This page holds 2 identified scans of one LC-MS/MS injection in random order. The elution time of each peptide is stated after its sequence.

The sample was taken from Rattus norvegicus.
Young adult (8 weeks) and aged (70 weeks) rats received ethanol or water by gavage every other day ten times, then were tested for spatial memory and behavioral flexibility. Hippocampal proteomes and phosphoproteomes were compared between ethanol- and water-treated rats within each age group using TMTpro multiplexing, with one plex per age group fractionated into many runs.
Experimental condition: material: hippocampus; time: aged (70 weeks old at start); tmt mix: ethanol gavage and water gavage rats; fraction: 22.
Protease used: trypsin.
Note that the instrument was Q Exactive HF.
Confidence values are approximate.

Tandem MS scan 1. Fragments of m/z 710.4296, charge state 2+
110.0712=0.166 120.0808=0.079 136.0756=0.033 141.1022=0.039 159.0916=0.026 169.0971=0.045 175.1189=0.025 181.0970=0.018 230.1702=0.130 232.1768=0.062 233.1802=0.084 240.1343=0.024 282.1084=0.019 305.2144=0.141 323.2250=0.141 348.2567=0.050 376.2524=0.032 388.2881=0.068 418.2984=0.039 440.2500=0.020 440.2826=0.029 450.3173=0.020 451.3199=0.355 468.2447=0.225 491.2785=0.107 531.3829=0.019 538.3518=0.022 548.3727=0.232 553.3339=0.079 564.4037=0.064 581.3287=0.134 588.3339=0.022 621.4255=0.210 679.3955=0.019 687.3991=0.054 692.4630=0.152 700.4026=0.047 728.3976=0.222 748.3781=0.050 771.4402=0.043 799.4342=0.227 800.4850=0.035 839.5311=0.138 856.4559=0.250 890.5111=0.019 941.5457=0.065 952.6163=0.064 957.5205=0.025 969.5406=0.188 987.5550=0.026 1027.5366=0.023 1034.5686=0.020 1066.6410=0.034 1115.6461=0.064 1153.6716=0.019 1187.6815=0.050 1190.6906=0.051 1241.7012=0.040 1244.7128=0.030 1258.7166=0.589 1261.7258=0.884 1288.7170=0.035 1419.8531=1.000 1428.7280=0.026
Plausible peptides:
- [TMTpro]-M[Dioxidation]IFAGIK[TMTpro] | 90%
Peak identities:
110.0712=0.166[n/a] 120.0808=0.079[immonium F] 136.0756=0.033[n/a] 141.1022=0.039[n/a] 159.0916=0.026[n/a] 169.0971=0.045[n/a] 175.1189=0.025[n/a] 181.0970=0.018[n/a] 230.1702=0.130[n/a] 232.1768=0.062[n/a] 233.1802=0.084[n/a] 240.1343=0.024[n/a] 282.1084=0.019[n/a] 305.2144=0.141[intact tag] 323.2250=0.141[n/a] 348.2567=0.050[n/a] 376.2524=0.032[n/a] 388.2881=0.068[n/a] 418.2984=0.039[n/a] 440.2500=0.020[a1+] 440.2826=0.029[n/a] 450.3173=0.020[n/a] 451.3199=0.355[y1+] 468.2447=0.225[b1+] 491.2785=0.107[n/a] 531.3829=0.019[n/a] 538.3518=0.022[n/a] 548.3727=0.232[n/a] 553.3339=0.079[a2+] 564.4037=0.064[y2+] 581.3287=0.134[b2+] 588.3339=0.022[n/a] 621.4255=0.210[y3+] 679.3955=0.019[n/a] 687.3991=0.054[n/a] 692.4630=0.152[y4+] 700.4026=0.047[a3+] 728.3976=0.222[b3+] 748.3781=0.050[n/a] 771.4402=0.043[a4+] 799.4342=0.227[b4+] 800.4850=0.035[n/a] 839.5311=0.138[y5+] 856.4559=0.250[b5+] 890.5111=0.019[n/a] 941.5457=0.065[a6+] 952.6163=0.064[y6+] 957.5205=0.025[n/a] 969.5406=0.188[b6+] 987.5550=0.026[n/a] 1027.5366=0.023[n/a] 1034.5686=0.020[n/a] 1066.6410=0.034[n/a] 1115.6461=0.064[n/a] 1153.6716=0.019[n/a] 1187.6815=0.050[n/a] 1190.6906=0.051[n/a] 1241.7012=0.040[n/a] 1244.7128=0.030[n/a] 1258.7166=0.589[n/a] 1261.7258=0.884[n/a] 1288.7170=0.035[n/a] 1419.8531=1.000[precursor+] 1428.7280=0.026[n/a]
Recorded at 71.0 min

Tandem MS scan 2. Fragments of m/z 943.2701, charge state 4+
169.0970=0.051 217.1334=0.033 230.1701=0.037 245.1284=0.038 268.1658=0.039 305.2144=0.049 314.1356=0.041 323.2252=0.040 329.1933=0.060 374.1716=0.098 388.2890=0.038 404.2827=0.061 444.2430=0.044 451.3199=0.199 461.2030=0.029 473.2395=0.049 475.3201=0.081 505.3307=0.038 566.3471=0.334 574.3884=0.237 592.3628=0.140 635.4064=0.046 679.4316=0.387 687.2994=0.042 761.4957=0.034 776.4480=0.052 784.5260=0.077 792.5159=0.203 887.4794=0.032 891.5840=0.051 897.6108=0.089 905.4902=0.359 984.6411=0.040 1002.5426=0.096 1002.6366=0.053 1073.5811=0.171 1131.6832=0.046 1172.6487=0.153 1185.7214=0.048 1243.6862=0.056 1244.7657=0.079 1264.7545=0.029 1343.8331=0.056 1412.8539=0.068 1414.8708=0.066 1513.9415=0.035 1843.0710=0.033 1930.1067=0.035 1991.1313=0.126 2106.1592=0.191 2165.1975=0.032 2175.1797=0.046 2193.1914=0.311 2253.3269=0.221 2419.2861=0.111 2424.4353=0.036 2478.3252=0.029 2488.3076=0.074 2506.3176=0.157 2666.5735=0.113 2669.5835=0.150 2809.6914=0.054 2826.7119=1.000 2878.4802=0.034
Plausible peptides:
- [TMTpro]-SLSPSEPAVASVEK[TMTpro]DSPESPFEVIIDK[TMTpro] | 99%
Peak identities:
169.0970=0.051[internal-PA] 217.1334=0.033[internal-PF-CO] 230.1701=0.037[n/a] 245.1284=0.038[internal-PF] 268.1658=0.039[internal-PAV] 305.2144=0.049[intact tag] 314.1356=0.041[internal-PSE] 323.2252=0.040[n/a] 329.1933=0.060[n/a] 374.1716=0.098[internal-PFE] 388.2890=0.038[n/a] 404.2827=0.061[n/a] 444.2430=0.044[n/a] 451.3199=0.199[y1+] 461.2030=0.029[internal-ESPF] 473.2395=0.049[internal-PFEV] 475.3201=0.081[n/a] 505.3307=0.038[b2+] 566.3471=0.334[y2+] 574.3884=0.237[n/a] 592.3628=0.140[b3+] 635.4064=0.046[n/a] 679.4316=0.387[y3+] 687.2994=0.042[internal-PESPFE] 761.4957=0.034[n/a] 776.4480=0.052[b5+] 784.5260=0.077[n/a] 792.5159=0.203[y4+] 887.4794=0.032[b6-H2O+] 891.5840=0.051[y5+] 897.6108=0.089[n/a] 905.4902=0.359[b6+] 984.6411=0.040[n/a] 1002.5426=0.096[b7+] 1002.6366=0.053[n/a] 1073.5811=0.171[b8+] 1131.6832=0.046[n/a] 1172.6487=0.153[b9+] 1185.7214=0.048[n/a] 1243.6862=0.056[b10+] 1244.7657=0.079[n/a] 1264.7545=0.029[y8+] 1343.8331=0.056[n/a] 1412.8539=0.068[n/a] 1414.8708=0.066[n/a] 1513.9415=0.035[n/a] 1843.0710=0.033[n/a] 1930.1067=0.035[n/a] 1991.1313=0.126[b14+] 2106.1592=0.191[b15+] 2165.1975=0.032[a16+] 2175.1797=0.046[b16-H2O+] 2193.1914=0.311[b16+] 2253.3269=0.221[n/a] 2419.2861=0.111[b18+] 2424.4353=0.036[n/a] 2478.3252=0.029[a19+] 2488.3076=0.074[b19-H2O+] 2506.3176=0.157[b19+] 2666.5735=0.113[n/a] 2669.5835=0.150[n/a] 2809.6914=0.054[n/a] 2826.7119=1.000[n/a] 2878.4802=0.034[n/a]
Recorded at 88.4 min